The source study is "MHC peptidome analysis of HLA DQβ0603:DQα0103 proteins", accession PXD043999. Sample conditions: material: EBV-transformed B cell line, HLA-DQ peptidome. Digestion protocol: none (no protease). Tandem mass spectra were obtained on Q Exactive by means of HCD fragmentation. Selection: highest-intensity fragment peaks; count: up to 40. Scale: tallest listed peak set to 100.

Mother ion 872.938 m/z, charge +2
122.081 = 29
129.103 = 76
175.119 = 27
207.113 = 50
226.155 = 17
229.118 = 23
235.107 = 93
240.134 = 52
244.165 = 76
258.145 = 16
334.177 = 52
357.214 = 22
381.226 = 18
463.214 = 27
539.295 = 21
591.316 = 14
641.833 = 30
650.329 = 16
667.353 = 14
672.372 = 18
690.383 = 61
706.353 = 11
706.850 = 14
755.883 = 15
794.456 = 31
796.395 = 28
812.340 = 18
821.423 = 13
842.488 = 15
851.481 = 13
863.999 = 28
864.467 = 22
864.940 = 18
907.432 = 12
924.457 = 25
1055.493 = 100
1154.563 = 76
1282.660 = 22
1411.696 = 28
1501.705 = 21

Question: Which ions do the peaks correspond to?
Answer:
244.165,y2 +PK
381.226,y3 +H
539.295,y5 +GT
667.353,y6 +Q
796.395,y7 +E
924.457,y8 +Q
1055.493,y9 +M
1154.563,y10 +V
1282.660,y11 +K
641.833,y11^2
1411.696,y12 +E
706.353,y12^2
755.883,y13^2 +V
235.107,b2 +SF
334.177,b3 +V
463.214,b4 +E
591.316,b5 +K
690.383,b6 +V
821.423,b7 +M
1501.705,b13
129.103,y1-H2O
226.155,y2-H2O
650.329,y6-NH3
907.432,y8-NH3
672.372,b6-H2O
207.113,a2
229.118,internal VE
240.134,internal EK-H2O
258.145,internal EK
357.214,internal VEK
706.850,y12^2 13C

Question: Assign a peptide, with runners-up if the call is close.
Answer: SFVEKVMQEQGTHPK, near certain

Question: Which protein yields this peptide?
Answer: Myosin-9 (MYH9, P35579), residues 541 to 555.

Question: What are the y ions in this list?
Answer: y2, y3, y5, y6, y7, y8, y9, y10, y11, y12 and y13.